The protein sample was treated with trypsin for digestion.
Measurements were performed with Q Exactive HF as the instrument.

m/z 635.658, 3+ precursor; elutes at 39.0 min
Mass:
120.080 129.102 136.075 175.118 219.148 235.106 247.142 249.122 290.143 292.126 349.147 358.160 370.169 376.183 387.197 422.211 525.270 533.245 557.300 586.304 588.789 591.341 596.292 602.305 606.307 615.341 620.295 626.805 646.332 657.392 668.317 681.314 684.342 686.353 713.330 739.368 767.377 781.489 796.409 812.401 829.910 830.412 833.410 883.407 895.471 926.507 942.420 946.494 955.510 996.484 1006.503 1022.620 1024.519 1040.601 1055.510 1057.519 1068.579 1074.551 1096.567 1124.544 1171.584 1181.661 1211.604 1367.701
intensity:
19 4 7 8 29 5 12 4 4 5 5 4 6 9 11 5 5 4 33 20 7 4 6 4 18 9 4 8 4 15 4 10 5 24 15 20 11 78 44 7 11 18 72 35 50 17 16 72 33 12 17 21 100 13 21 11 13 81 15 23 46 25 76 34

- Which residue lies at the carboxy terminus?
  Arginine, R.

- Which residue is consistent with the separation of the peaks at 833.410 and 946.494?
  The spacing comes out at 113.084. That corresponds to leucine or isoleucine (L/I), residue mass 113.084.

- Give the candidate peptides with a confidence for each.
  FVYQGVHQIFEGLPDR
Confidence in the match: firm
Close rivals: none

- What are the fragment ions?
  120.080 [imm F], 136.075 [imm Y], 175.118 [y1], 219.148 [a2], 247.142 [b2], 290.143 [y2], 292.126 [YQ internal], 349.147 [YQG internal], 370.169 [y3-NH3], 387.197 [y3], 422.211 [QGVH internal], 557.300 [y5], 606.307 [y10++], 829.910 [y14++], 830.412 [y14++ isotope], 833.410 [y7], 946.494 [y8], 1057.519 [y9-NH3], 1074.551 [y9], 1211.604 [y10], 1367.701 [y12]

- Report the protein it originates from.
  CobW C-terminal domain-containing protein (PPAR00522_LOCUS6472, A0A7S0YDA2, Polytomella parva), residues 420 to 435.

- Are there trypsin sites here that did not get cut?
  None.

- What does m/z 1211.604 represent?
  m/z: 1211.604 | Ion: y10 | Description: the last 10 residues (HQIFEGLPDR), charge 1+

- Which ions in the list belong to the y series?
  y1, y2, y3, y5, y7, y8, y9, y10, y12 and y14.